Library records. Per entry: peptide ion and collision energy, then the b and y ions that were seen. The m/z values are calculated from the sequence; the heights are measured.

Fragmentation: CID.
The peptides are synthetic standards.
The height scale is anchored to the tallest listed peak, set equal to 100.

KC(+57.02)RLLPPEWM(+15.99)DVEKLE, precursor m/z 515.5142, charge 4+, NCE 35
- m/z: 145.070 intensity: 1 label: b2^2+
- m/z: 148.060 intensity: 4 label: y1
- m/z: 149.083 intensity: 1 label: b3^3+
- m/z: 186.778 intensity: 4 label: b4^3+
- m/z: 195.123 intensity: 1 label: y3^2+
- m/z: 223.121 intensity: 1 label: b3^2+
- m/z: 224.472 intensity: 1 label: b5^3+
- m/z: 256.823 intensity: 1 label: b6^3+
- m/z: 259.645 intensity: 1 label: y4^2+
- m/z: 261.145 intensity: 7 label: y2
- m/z: 279.663 intensity: 1 label: b4^2+
- m/z: 289.133 intensity: 1 label: b2
- m/z: 289.174 intensity: 1 label: b7^3+
- m/z: 309.179 intensity: 4 label: y5^2+
- m/z: 332.188 intensity: 2 label: b8^3+
- m/z: 336.205 intensity: 6 label: b5^2+
- m/z: 366.692 intensity: 4 label: y6^2+
- m/z: 389.239 intensity: 6 label: y3
- m/z: 394.215 intensity: 9 label: b9^3+
- m/z: 433.257 intensity: 5 label: b7^2+
- m/z: 440.210 intensity: 16 label: y7^2+
- m/z: 443.227 intensity: 100 label: b10^3+
- m/z: 445.234 intensity: 2 label: b3
- m/z: 481.569 intensity: 65 label: b11^3+
- m/z: 497.779 intensity: 44 label: b8^2+
- m/z: 518.282 intensity: 1 label: y4
- m/z: 533.250 intensity: 12 label: y8^2+
- m/z: 557.606 intensity: 6 label: b13^3+
- m/z: 590.818 intensity: 54 label: b9^2+
- m/z: 590.975 intensity: 54 label: y14^3+
- m/z: 597.771 intensity: 3 label: y9^2+
- m/z: 600.304 intensity: 41 label: b14^3+
- m/z: 617.350 intensity: 12 label: y5
- m/z: 637.999 intensity: 31 label: b15^3+
- m/z: 646.297 intensity: 1 label: y10^2+
- m/z: 664.336 intensity: 26 label: b10^2+
- m/z: 671.402 intensity: 7 label: b5
- m/z: 694.824 intensity: 1 label: y11^2+
- m/z: 721.850 intensity: 86 label: b11^2+
- m/z: 732.377 intensity: 51 label: y6
- m/z: 751.366 intensity: 1 label: y12^2+
- m/z: 768.455 intensity: 1 label: b6
- m/z: 771.384 intensity: 5 label: b12^2+
- m/z: 835.905 intensity: 6 label: b13^2+
- m/z: 865.508 intensity: 1 label: b7
- m/z: 879.413 intensity: 1 label: y7
- m/z: 899.953 intensity: 5 label: b14^2+
- m/z: 994.550 intensity: 1 label: b8
- m/z: 1065.492 intensity: 1 label: y8
- m/z: 1180.630 intensity: 1 label: b9
- m/z: 1194.535 intensity: 1 label: y9

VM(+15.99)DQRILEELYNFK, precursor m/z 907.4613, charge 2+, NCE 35
- m/z: 294.181 intensity: 6 label: y2
- m/z: 362.138 intensity: 1 label: b3
- m/z: 408.224 intensity: 9 label: y3
- m/z: 490.197 intensity: 1 label: b4
- m/z: 501.258 intensity: 1 label: b8^2+
- m/z: 528.274 intensity: 1 label: y8^2+
- m/z: 565.779 intensity: 10 label: b9^2+
- m/z: 571.287 intensity: 14 label: y4
- m/z: 584.816 intensity: 1 label: y9^2+
- m/z: 622.321 intensity: 5 label: b10^2+
- m/z: 646.298 intensity: 4 label: b5
- m/z: 662.867 intensity: 1 label: y10^2+
- m/z: 684.372 intensity: 18 label: y5
- m/z: 726.896 intensity: 100 label: y11^2+
- m/z: 759.382 intensity: 4 label: b6
- m/z: 760.874 intensity: 5 label: b12^2+
- m/z: 784.409 intensity: 5 label: y12^2+
- m/z: 813.414 intensity: 19 label: y6
- m/z: 834.409 intensity: 14 label: b13^2+
- m/z: 857.927 intensity: 3 label: y13^2+
- m/z: 872.466 intensity: 11 label: b7
- m/z: 942.457 intensity: 7 label: y7
- m/z: 1001.508 intensity: 18 label: b8
- m/z: 1055.541 intensity: 6 label: y8
- m/z: 1130.551 intensity: 22 label: b9
- m/z: 1168.625 intensity: 4 label: y9
- m/z: 1243.635 intensity: 21 label: b10
- m/z: 1324.726 intensity: 1 label: y10
- m/z: 1406.698 intensity: 18 label: b11
- m/z: 1452.785 intensity: 2 label: y11
- m/z: 1520.741 intensity: 12 label: b12
- m/z: 1567.812 intensity: 1 label: y12
- m/z: 1667.810 intensity: 5 label: b13
- m/z: 1714.847 intensity: 1 label: y13

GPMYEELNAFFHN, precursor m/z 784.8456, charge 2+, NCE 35
- m/z: 270.120 intensity: 13 label: y2
- m/z: 286.122 intensity: 6 label: b3
- m/z: 417.188 intensity: 25 label: y3
- m/z: 449.185 intensity: 10 label: b4
- m/z: 496.235 intensity: 1 label: y8^2+
- m/z: 560.757 intensity: 2 label: y9^2+
- m/z: 564.257 intensity: 100 label: y4
- m/z: 578.228 intensity: 21 label: b5
- m/z: 635.294 intensity: 57 label: y5
- m/z: 642.288 intensity: 3 label: y10^2+
- m/z: 707.271 intensity: 28 label: b6
- m/z: 707.808 intensity: 28 label: y11^2+
- m/z: 718.819 intensity: 44 label: b12^2+
- m/z: 749.337 intensity: 93 label: y6
- m/z: 756.335 intensity: 10 label: y12^2+
- m/z: 820.355 intensity: 35 label: b7
- m/z: 862.421 intensity: 62 label: y7
- m/z: 934.398 intensity: 15 label: b8
- m/z: 991.463 intensity: 78 label: y8
- m/z: 1005.435 intensity: 36 label: b9
- m/z: 1120.506 intensity: 89 label: y9
- m/z: 1152.503 intensity: 24 label: b10
- m/z: 1283.569 intensity: 51 label: y10
- m/z: 1299.571 intensity: 18 label: b11
- m/z: 1414.610 intensity: 11 label: y11
- m/z: 1436.630 intensity: 2 label: b12

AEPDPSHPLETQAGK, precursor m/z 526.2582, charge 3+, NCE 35
- m/z: 201.087 intensity: 7 label: b2
- m/z: 202.119 intensity: 1 label: y4^2+
- m/z: 204.134 intensity: 1 label: y2
- m/z: 275.171 intensity: 1 label: y3
- m/z: 298.140 intensity: 1 label: b3
- m/z: 317.164 intensity: 1 label: y6^2+
- m/z: 367.659 intensity: 1 label: b7^2+
- m/z: 373.706 intensity: 1 label: y7^2+
- m/z: 413.167 intensity: 1 label: b4
- m/z: 416.185 intensity: 1 label: b8^2+
- m/z: 422.232 intensity: 1 label: y8^2+
- m/z: 472.727 intensity: 1 label: b9^2+
- m/z: 490.762 intensity: 1 label: y9^2+
- m/z: 510.219 intensity: 1 label: b5
- m/z: 534.278 intensity: 1 label: y10^2+
- m/z: 537.249 intensity: 1 label: b10^2+
- m/z: 582.804 intensity: 4 label: y11^2+
- m/z: 587.772 intensity: 1 label: b11^2+
- m/z: 597.251 intensity: 1 label: b6
- m/z: 633.320 intensity: 1 label: y6
- m/z: 640.318 intensity: 1 label: y12^2+
- m/z: 687.320 intensity: 1 label: b13^2+
- m/z: 688.844 intensity: 100 label: y13^2+
- m/z: 715.831 intensity: 1 label: b14^2+
- m/z: 734.310 intensity: 1 label: b7
- m/z: 746.404 intensity: 1 label: y7
- m/z: 753.365 intensity: 1 label: y14^2+
- m/z: 831.363 intensity: 1 label: b8
- m/z: 843.457 intensity: 1 label: y8
- m/z: 944.447 intensity: 1 label: b9
- m/z: 980.516 intensity: 1 label: y9
- m/z: 1164.601 intensity: 1 label: y11

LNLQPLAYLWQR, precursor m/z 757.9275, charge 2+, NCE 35
- m/z: 228.134 intensity: 5 label: b2
- m/z: 303.178 intensity: 2 label: y2
- m/z: 341.218 intensity: 9 label: b3
- m/z: 418.724 intensity: 1 label: y6^2+
- m/z: 469.277 intensity: 15 label: b4
- m/z: 475.266 intensity: 1 label: y7^2+
- m/z: 489.257 intensity: 10 label: y3
- m/z: 523.793 intensity: 5 label: y8^2+
- m/z: 566.330 intensity: 1 label: b5
- m/z: 587.822 intensity: 3 label: y9^2+
- m/z: 602.341 intensity: 9 label: y4
- m/z: 644.364 intensity: 5 label: y10^2+
- m/z: 679.414 intensity: 3 label: b6
- m/z: 701.385 intensity: 1 label: y11^2+
- m/z: 750.451 intensity: 4 label: b7
- m/z: 765.404 intensity: 14 label: y5
- m/z: 836.441 intensity: 7 label: y6
- m/z: 913.514 intensity: 4 label: b8
- m/z: 949.525 intensity: 2 label: y7
- m/z: 1026.598 intensity: 5 label: b9
- m/z: 1046.578 intensity: 100 label: y8
- m/z: 1174.637 intensity: 8 label: y9
- m/z: 1212.678 intensity: 3 label: b10
- m/z: 1287.721 intensity: 3 label: y10
- m/z: 1340.736 intensity: 1 label: b11
- m/z: 1401.764 intensity: 1 label: y11

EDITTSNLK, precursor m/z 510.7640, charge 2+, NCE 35
- m/z: 147.113 intensity: 1 label: y1
- m/z: 231.140 intensity: 1 label: y4^2+
- m/z: 245.077 intensity: 9 label: b2
- m/z: 260.197 intensity: 7 label: y2
- m/z: 281.663 intensity: 1 label: y5^2+
- m/z: 332.187 intensity: 4 label: y6^2+
- m/z: 358.161 intensity: 8 label: b3
- m/z: 374.240 intensity: 13 label: y3
- m/z: 388.729 intensity: 13 label: y7^2+
- m/z: 446.243 intensity: 2 label: y8^2+
- m/z: 459.209 intensity: 5 label: b4
- m/z: 461.272 intensity: 73 label: y4
- m/z: 560.256 intensity: 2 label: b5
- m/z: 562.320 intensity: 96 label: y5
- m/z: 647.288 intensity: 2 label: b6
- m/z: 663.367 intensity: 100 label: y6
- m/z: 761.331 intensity: 1 label: b7
- m/z: 776.451 intensity: 16 label: y7
- m/z: 874.415 intensity: 2 label: b8
- m/z: 891.478 intensity: 1 label: y8